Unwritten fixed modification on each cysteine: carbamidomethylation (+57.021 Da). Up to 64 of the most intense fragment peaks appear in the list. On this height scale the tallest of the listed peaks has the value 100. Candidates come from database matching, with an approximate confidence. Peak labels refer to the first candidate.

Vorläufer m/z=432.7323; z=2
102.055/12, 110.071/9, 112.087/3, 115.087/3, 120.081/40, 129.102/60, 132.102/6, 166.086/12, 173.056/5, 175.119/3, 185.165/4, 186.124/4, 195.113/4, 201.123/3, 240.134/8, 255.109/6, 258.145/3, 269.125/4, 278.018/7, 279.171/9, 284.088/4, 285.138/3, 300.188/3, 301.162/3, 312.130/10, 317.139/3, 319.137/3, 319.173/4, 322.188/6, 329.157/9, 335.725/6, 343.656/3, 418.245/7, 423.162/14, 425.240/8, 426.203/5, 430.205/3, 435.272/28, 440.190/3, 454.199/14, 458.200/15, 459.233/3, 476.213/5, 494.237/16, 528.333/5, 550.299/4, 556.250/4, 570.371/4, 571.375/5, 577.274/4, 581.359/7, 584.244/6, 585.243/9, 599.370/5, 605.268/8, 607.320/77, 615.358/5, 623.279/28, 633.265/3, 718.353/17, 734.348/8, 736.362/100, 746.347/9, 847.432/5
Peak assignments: 102.055 is immonium E, 112.087 is immonium R-17, 120.081 is immonium F, 132.102 is y1, 173.056 is internal-GD, 240.134 is b2-18, 258.145 is b2, 279.171 is y2, 285.138 is b5-17^2, 329.157 is internal-GDR, 418.245 is y3-17, 435.272 is y3, 458.200 is internal-EGDR, 550.299 is y4, 607.320 is y5, 718.353 is y6-18, 736.362 is y6
Best match: KEGDRFL, near certain, 99%
Molecular formula: C38H61N11O12
Precursor error: -0.1 ppm
Explained intensity: 50%
Observed mass: 863.450 Da
Stretches of unproven order: none

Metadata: The sample is from Caenorhabditis elegans. Digestion: chymotrypsin.